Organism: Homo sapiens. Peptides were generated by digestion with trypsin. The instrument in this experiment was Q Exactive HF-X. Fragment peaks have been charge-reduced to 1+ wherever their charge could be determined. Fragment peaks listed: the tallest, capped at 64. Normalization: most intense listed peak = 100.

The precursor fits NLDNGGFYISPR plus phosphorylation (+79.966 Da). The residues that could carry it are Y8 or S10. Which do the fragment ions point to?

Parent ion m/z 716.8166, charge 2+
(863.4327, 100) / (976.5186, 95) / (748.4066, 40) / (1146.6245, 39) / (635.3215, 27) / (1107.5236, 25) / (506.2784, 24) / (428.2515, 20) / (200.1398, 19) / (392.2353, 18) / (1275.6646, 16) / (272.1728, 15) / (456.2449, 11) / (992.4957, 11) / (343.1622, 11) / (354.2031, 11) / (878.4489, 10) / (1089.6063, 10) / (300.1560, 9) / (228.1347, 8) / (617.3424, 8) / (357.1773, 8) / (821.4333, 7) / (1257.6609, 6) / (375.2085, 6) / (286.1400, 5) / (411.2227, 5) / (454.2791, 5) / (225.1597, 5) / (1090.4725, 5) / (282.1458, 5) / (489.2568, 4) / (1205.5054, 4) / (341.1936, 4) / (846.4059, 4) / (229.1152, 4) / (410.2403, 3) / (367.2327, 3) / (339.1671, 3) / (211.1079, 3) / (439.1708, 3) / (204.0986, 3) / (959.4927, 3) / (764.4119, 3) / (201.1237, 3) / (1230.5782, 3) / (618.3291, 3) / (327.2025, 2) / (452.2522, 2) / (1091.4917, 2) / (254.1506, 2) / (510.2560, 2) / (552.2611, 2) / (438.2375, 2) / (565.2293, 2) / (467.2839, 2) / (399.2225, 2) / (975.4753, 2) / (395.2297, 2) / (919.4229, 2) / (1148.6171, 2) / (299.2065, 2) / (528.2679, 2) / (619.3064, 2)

Evidence: y3 at 439.1708 and y4 at 552.2611. Fits S10. Does not fit Y8. NLDNGGFYIS(+79.97)PR, modified at S10.

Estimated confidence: secure, 99%
Peak assignments: 200.1398: a2, 211.1079: b2-17, 228.1347: b2, 272.1728: y2, 341.1936: y3-98, 343.1622: b3, 411.2227: y7-98^2+, 439.1708: y3, 454.2791: y4-98, 552.2611: y4, 617.3424: y5-98, 764.4119: y6-98, 821.4333: y7-98, 878.4489: y8-98, 919.4229: y7, 992.4957: y9-98, 1090.4725: y9, 1091.4917: y9 isotope, 1107.5236: y10-98, 1205.5054: y10